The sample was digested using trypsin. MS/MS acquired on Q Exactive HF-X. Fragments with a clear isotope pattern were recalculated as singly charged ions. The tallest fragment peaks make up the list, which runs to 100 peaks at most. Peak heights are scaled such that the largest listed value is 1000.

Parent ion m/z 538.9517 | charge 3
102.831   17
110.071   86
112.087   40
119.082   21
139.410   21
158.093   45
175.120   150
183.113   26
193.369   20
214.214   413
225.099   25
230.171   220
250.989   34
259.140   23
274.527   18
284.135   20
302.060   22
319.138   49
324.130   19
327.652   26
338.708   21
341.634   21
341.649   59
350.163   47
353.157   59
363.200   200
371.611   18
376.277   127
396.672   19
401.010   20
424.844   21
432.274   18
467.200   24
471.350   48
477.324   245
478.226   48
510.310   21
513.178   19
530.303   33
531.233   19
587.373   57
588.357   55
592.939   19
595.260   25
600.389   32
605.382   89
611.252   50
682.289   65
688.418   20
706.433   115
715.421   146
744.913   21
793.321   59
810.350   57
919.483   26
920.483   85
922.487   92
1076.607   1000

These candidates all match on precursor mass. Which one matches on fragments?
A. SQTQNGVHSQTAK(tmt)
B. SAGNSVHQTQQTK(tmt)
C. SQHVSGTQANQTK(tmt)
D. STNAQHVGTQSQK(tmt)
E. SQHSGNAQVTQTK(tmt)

Chosen: E (SQHSGNAQVTQTK(tmt)). b and y ion matches: 2 for A, 3 for B, 5 for C, 1 for D and 9 for E.

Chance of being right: 99%
Ion assignments:
477.324 → y2
230.171 → intact tag
376.277 → y1
706.433 → y4
605.382 → y3
110.071 → Imm-H
682.289 → b7
353.157 → b3
793.321 → b8-17
341.649 → b7^2+
810.350 → b8
587.373 → y3-18
588.357 → y3-17
611.252 → b6
688.418 → y4-18
396.672 → b8-18^2+